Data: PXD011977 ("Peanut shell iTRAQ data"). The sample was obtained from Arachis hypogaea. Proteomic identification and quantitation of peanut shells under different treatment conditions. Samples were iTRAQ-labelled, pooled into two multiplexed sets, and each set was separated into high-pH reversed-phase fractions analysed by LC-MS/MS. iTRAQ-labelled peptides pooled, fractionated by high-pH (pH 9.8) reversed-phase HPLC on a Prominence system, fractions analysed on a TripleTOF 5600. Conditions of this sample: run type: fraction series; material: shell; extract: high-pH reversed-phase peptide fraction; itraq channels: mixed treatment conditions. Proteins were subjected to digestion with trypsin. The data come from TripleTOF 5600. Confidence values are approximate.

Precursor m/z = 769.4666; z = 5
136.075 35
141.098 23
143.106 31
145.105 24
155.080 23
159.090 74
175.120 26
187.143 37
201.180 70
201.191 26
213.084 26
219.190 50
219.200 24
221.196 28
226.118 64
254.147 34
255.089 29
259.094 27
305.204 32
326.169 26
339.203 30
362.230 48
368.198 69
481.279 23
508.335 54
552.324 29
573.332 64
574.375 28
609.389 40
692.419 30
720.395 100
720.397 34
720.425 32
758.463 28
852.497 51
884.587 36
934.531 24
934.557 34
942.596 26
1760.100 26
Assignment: [+304.2054]-GPNFLTPQILK[+304.2054]PDLIAPGVNIIAGWTGK[+304.2054], probability 90%
Formula: C159[13C]21H292N43[15N]3O45 | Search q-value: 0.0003 | Stretches of unproven order: P2-N3, L5-T6, P7-A23, G24-W25, G27-K28
Ions assigned: 508.335 (y_2), 609.389 (y_3), 852.497 (y_5), 362.230 (b_1), 573.332 (b_3), 720.397 (b_4), 934.531 (b_6), 226.118 (internal-APG), 326.169 (internal-PDL), 339.203 (internal-PQI), 481.279 (internal-PGVNI), 884.587 (internal-PQILK[+304.2054]), 159.090 (imm(W))